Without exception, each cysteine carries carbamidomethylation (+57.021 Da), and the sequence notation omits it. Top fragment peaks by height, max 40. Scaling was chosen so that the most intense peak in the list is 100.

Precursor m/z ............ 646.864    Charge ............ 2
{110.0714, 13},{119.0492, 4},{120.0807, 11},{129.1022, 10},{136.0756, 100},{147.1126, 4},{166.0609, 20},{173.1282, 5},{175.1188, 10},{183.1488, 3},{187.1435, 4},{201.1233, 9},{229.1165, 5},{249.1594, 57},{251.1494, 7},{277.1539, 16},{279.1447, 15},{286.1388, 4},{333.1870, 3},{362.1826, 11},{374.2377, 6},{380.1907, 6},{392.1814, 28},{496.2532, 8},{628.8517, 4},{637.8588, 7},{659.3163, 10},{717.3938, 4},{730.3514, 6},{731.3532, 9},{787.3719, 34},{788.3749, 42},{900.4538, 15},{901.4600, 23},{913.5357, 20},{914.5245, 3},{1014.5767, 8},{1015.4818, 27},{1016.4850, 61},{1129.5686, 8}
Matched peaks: 147.1126 is y1; 374.2377 is y4; 913.5357 is y9; 1014.5767 is y10; 166.0609 is b1; 279.1447 is b2; 380.1907 is b3; 129.1022 is y1-H2O; 362.1826 is b3-H2O; 251.1494 is a2; 637.8588 is prec-H2O^2; 110.0714 is imm H
Putative IDs:
#1 [+27.9949]-HLTPVTLELGGK - 0.40
Neutral mass: 1291.713 Da

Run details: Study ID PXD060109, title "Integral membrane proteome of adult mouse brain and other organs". Species sampled: Mus musculus. Conditions of this sample: genotype: wild type; material: lung; extract: integral membrane fraction (carbonate-extracted); time: adult. For digestion, trypsin was used.